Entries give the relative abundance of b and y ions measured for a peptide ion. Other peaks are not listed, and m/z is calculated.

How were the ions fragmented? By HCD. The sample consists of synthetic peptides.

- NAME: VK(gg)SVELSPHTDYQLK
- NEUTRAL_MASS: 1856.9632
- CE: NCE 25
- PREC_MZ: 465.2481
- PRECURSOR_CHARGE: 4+
|| mz || RA || ion ||
|| 147.113 || 13 || y1 ||
|| 171.610 || 2 || b2(2+) ||
|| 260.197 || 7 || y2 ||
|| 329.182 || 6 || b5(2+) ||
|| 342.214 || 13 || b2 ||
|| 363.517 || 5 || y9(3+) ||
|| 429.246 || 27 || b3 ||
|| 452.730 || 50 || y7(2+) ||
|| 501.256 || 100 || y8(2+) ||
|| 528.314 || 27 || b4 ||
|| 544.772 || 65 || y9(2+) ||
|| 551.319 || 9 || y4 ||
|| 586.972 || 8 || y14(3+) ||
|| 601.314 || 76 || y10(2+) ||
|| 665.836 || 78 || y11(2+) ||
|| 666.346 || 72 || y5 ||
|| 715.370 || 5 || y12(2+) ||
|| 758.886 || 22 || y13(2+) ||
|| 767.393 || 19 || y6 ||
|| 770.441 || 6 || b6 ||
|| 904.452 || 10 || y7 ||
|| 1001.505 || 16 || y8 ||
|| 1088.537 || 3 || y9 ||

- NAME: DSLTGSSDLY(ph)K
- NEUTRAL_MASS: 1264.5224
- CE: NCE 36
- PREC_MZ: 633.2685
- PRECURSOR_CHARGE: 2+
|| mz || RA || ion ||
|| 147.113 || 12 || y1 ||
|| 203.066 || 31 || b2 ||
|| 316.150 || 12 || b3 ||
|| 390.142 || 100 || y2 ||
|| 417.198 || 9 || b4 ||
|| 503.227 || 42 || y3 ||
|| 561.251 || 4 || b6 ||
|| 618.253 || 22 || y4 ||
|| 705.286 || 24 || y5 ||
|| 792.318 || 25 || y6 ||
|| 849.339 || 66 || y7 ||
|| 950.387 || 60 || y8 ||
|| 1063.471 || 4 || y9 ||

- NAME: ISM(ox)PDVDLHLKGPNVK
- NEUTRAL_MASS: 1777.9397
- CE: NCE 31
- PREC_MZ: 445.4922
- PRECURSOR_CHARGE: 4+
|| mz || RA || ion ||
|| 147.113 || 23 || y1 ||
|| 201.123 || 18 || b2 ||
|| 246.181 || 7 || y2 ||
|| 298.184 || 10 || y8(3+) ||
|| 321.700 || 4 || y6(2+) ||
|| 335.878 || 13 || y9(3+) ||
|| 348.159 || 6 || b3 ||
|| 360.224 || 2 || y3 ||
|| 374.221 || 1 || y10(3+) ||
|| 378.242 || 7 || y7(2+) ||
|| 445.586 || 1 || y12(3+) ||
|| 446.772 || 33 || y8(2+) ||
|| 457.277 || 13 || y4 ||
|| 477.937 || 44 || y13(3+) ||
|| 503.314 || 37 || y9(2+) ||
|| 514.298 || 58 || y5 ||
|| 526.948 || 2 || y14(3+) ||
|| 560.238 || 5 || b5 ||
|| 560.827 || 26 || y10(2+) ||
|| 610.362 || 37 || y11(2+) ||
|| 642.393 || 49 || y6 ||
|| 667.875 || 42 || y12(2+) ||
|| 716.401 || 100 || y13(2+) ||
|| 755.477 || 42 || y7 ||
|| 892.536 || 21 || y8 ||
|| 1005.620 || 6 || y9 ||
|| 1120.647 || 4 || y10 ||

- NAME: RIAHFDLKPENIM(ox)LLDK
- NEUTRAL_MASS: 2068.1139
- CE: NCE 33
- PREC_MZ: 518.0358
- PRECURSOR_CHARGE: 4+
|| mz || RA || ion ||
|| 147.113 || 61 || y1 ||
|| 239.648 || 71 || b4(2+) ||
|| 262.140 || 79 || y2 ||
|| 270.192 || 4 || b2 ||
|| 313.182 || 11 || b5(2+) ||
|| 318.175 || 4 || y5(2+) ||
|| 341.230 || 68 || b3 ||
|| 360.210 || 7 || b9(3+) ||
|| 370.696 || 79 || b6(2+) ||
|| 374.717 || 11 || y6(2+) ||
|| 375.224 || 39 || y3 ||
|| 403.224 || 14 || b10(3+) ||
|| 427.238 || 29 || b7(2+) ||
|| 441.239 || 14 || b11(3+) ||
|| 478.288 || 100 || b4 ||
|| 478.933 || 36 || b12(3+) ||
|| 488.308 || 43 || y4 ||
|| 491.285 || 18 || b8(2+) ||
|| 527.945 || 43 || b13(3+) ||
|| 544.786 || 11 || y9(2+) ||
|| 565.640 || 7 || b14(3+) ||
|| 604.333 || 39 || b10(2+) ||
|| 608.834 || 11 || y10(2+) ||
|| 625.357 || 11 || b5 ||
|| 635.343 || 61 || y5 ||
|| 661.354 || 46 || b11(2+) ||
|| 665.376 || 7 || y11(2+) ||
|| 717.896 || 25 || b12(2+) ||
|| 722.889 || 21 || y12(2+) ||
|| 740.384 || 29 || b6 ||
|| 748.427 || 14 || y6 ||
|| 791.414 || 29 || b13(2+) ||
|| 796.424 || 14 || y13(2+) ||
|| 847.956 || 14 || b14(2+) ||
|| 853.468 || 29 || b7 ||
|| 862.470 || 14 || y7 ||
|| 981.563 || 11 || b8 ||
|| 991.513 || 7 || y8 ||
|| 1088.566 || 29 || y9 ||

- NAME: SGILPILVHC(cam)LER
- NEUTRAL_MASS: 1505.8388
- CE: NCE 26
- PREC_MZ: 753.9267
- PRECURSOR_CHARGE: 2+
|| mz || RA || ion ||
|| 175.119 || 3 || y1 ||
|| 258.145 || 57 || b3 ||
|| 371.229 || 12 || b4 ||
|| 463.747 || 3 || y7(2+) ||
|| 468.282 || 6 || b5 ||
|| 520.289 || 1 || y8(2+) ||
|| 568.816 || 99 || y9(2+) ||
|| 577.276 || 5 || y4 ||
|| 581.366 || 4 || b6 ||
|| 625.358 || 35 || y10(2+) ||
|| 681.900 || 2 || y11(2+) ||
|| 694.450 || 4 || b7 ||
|| 714.335 || 16 || y5 ||
|| 793.518 || 3 || b8 ||
|| 813.404 || 16 || y6 ||
|| 926.488 || 14 || y7 ||
|| 930.577 || 2 || b9 ||
|| 1039.572 || 7 || y8 ||
|| 1136.625 || 100 || y9 ||
|| 1249.708 || 4 || y10 ||
|| 1332.734 || 2 || b12 ||

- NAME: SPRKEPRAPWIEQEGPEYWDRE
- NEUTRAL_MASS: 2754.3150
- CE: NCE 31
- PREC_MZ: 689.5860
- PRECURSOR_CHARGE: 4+
|| mz || RA || ion ||
|| 148.060 || 8 || y1 ||
|| 303.138 || 2 || y4(2+) ||
|| 304.162 || 21 || y2 ||
|| 341.193 || 2 || b3 ||
|| 384.669 || 7 || y5(2+) ||
|| 402.556 || 7 || b10(3+) ||
|| 419.188 || 32 || y3 ||
|| 426.246 || 2 || b7(2+) ||
|| 440.251 || 2 || b11(3+) ||
|| 461.764 || 2 || b8(2+) ||
|| 483.265 || 10 || b12(3+) ||
|| 497.717 || 64 || y7(2+) ||
|| 510.291 || 1 || b9(2+) ||
|| 525.951 || 10 || b13(3+) ||
|| 568.965 || 9 || b14(3+) ||
|| 587.973 || 7 || b15(3+) ||
|| 598.331 || 13 || b5 ||
|| 603.331 || 49 || b10(2+) ||
|| 605.268 || 74 || y4 ||
|| 620.323 || 1 || b16(3+) ||
|| 659.873 || 68 || b11(2+) ||
|| 724.394 || 100 || b12(2+) ||
|| 768.331 || 74 || y5 ||
|| 788.423 || 52 || b13(2+) ||
|| 852.944 || 58 || b14(2+) ||
|| 870.095 || 2 || b21(3+) ||
|| 881.455 || 87 || b15(2+) ||
|| 897.374 || 23 || y6 ||
|| 994.427 || 42 || y7 ||
|| 1051.448 || 30 || y8 ||
|| 1076.035 || 3 || b18(2+) ||
|| 1180.491 || 10 || y9 ||
|| 1308.549 || 2 || y10 ||

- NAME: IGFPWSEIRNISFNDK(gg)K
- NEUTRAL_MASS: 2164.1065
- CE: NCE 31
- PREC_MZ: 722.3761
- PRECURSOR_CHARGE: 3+
|| mz || RA || ion ||
|| 147.113 || 14 || y1 ||
|| 171.113 || 20 || b2 ||
|| 318.181 || 12 || b3 ||
|| 389.251 || 40 || y2 ||
|| 504.278 || 6 || y3 ||
|| 618.321 || 16 || y4 ||
|| 674.870 || 10 || y10(2+) ||
|| 739.392 || 9 || y11(2+) ||
|| 765.389 || 11 || y5 ||
|| 774.404 || 6 || b13(2+) ||
|| 782.908 || 56 || y12(2+) ||
|| 852.421 || 16 || y6 ||
|| 875.947 || 48 || y13(2+) ||
|| 924.474 || 100 || y14(2+) ||
|| 1026.519 || 26 || y16(2+) ||